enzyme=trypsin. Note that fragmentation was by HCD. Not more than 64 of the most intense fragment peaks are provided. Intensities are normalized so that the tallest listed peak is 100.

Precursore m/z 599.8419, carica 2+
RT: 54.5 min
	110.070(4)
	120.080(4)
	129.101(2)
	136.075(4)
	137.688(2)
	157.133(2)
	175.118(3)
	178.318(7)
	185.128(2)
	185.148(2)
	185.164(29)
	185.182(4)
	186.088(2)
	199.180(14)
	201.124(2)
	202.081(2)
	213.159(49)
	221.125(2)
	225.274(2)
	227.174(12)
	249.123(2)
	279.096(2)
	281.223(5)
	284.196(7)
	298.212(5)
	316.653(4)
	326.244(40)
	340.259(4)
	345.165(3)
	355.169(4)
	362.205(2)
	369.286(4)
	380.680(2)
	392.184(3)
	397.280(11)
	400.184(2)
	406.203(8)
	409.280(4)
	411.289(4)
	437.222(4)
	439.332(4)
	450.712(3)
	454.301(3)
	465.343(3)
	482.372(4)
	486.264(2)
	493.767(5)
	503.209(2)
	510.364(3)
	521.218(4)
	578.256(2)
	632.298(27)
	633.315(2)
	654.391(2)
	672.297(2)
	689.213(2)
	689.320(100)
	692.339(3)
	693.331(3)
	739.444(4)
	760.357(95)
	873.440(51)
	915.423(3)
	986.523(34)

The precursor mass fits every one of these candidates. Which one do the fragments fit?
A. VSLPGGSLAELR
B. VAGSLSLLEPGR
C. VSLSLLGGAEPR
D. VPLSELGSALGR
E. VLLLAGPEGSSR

E - VLLLAGPEGSSR. b and y ions matched in the spectrum: 1 for A, 1 for B, 1 for C, 1 for D and 15 for E.

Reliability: very strong
Peak identities: 157.133: int LA-CO, 175.118: y1, 185.128: int LA, 185.164: a2, 199.180: int LL-CO, 213.159: b2, 227.174: int LL, 298.212: int LLA, 316.653: y6^2+, 326.244: b3, 340.259: int LLL, 345.165: y7^2+, 380.680: y8^2+, 406.203: y4, 437.222: y9^2+, 482.372: a5, 493.767: y10^2+, 510.364: b5, 632.298: y6, 672.297: y7-NH3, 689.320: y7, 760.357: y8, 873.440: y9, 986.523: y10